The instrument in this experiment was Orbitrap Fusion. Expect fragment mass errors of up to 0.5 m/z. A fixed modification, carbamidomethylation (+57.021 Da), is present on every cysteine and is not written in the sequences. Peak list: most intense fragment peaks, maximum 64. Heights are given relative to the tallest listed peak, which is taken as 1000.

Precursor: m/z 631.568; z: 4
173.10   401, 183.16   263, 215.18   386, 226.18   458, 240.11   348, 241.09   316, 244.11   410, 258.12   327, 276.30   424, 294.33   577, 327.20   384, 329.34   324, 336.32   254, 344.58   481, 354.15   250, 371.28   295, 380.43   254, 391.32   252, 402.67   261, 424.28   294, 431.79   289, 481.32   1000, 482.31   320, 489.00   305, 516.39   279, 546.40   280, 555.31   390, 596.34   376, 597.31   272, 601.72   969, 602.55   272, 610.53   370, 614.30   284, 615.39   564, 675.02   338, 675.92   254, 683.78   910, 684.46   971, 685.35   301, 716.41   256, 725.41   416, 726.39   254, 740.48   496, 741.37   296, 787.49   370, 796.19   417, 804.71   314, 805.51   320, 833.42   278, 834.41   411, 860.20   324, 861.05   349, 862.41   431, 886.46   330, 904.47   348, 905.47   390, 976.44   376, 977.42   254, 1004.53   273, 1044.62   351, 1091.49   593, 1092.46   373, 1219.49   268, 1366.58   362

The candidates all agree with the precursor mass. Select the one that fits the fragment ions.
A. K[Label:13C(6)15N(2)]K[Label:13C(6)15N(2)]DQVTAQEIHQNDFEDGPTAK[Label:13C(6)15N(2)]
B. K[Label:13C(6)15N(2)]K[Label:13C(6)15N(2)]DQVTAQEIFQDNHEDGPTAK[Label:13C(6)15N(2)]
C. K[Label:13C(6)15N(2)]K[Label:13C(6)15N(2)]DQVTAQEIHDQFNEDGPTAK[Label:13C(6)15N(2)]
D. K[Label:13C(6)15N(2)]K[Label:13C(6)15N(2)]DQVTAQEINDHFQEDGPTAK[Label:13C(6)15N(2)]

Selected: B, K[Label:13C(6)15N(2)]K[Label:13C(6)15N(2)]DQVTAQEIFQDNHEDGPTAK[Label:13C(6)15N(2)]. Matched b and y ions stand at 21 for A, 28 for B, 21 for C and 20 for D.

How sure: secure
Peak annotations: [(226.18, "y2"), (327.20, "y3"), (371.28, "b3-NH3"), (424.28, "y4"), (431.79, "y8 2+"), (481.32, "y5"), (482.31, "y5 isotope"), (516.39, "b4"), (546.40, "y10 2+"), (596.34, "y6"), (610.53, "y11 2+"), (615.39, "b5"), (683.78, "y12 2+"), (716.41, "b6"), (725.41, "y7"), (726.39, "y7 isotope"), (740.48, "y13 2+"), (787.49, "b7"), (804.71, "y14 2+"), (862.41, "y8"), (904.47, "y16 2+"), (976.44, "y9"), (977.42, "y9 isotope"), (1004.53, "y18 2+"), (1044.62, "b9"), (1091.49, "y10"), (1092.46, "y10 isotope"), (1219.49, "y11"), (1366.58, "y12")]